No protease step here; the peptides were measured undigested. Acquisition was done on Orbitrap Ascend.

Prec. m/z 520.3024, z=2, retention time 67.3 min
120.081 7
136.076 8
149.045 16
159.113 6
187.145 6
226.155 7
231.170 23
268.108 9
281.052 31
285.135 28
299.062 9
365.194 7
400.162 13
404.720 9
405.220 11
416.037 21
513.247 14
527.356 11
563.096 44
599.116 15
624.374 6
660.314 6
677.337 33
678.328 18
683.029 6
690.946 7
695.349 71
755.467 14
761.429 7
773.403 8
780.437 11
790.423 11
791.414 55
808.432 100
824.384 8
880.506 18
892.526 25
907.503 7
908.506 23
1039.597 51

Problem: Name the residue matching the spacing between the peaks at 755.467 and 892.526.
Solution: A gap of 137.059 fits histidine (H), residue mass 137.059.

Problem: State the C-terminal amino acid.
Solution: Residue: leucine or isoleucine (L/I).

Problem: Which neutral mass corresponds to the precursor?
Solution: 1038.590 Da, calculated as (m/z − 1.00728) × 2.

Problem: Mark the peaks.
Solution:
y2	231.170
y5	527.356
y7	755.467
y8	892.526
b2	285.135
b3	400.162
b4	513.247
b7++	405.220
b8	908.506
b7-H2O	791.414
a8	880.506
precursor	1039.597
Imm-F	120.081

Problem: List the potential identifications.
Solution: FHDLPKAVL
Assignment confidence: 99%
Likely also present: QHVTTQLVL, charge 2, m/z 519.80; its peaks: b3 365.194, b6 695.349, b7 808.432, b8 907.503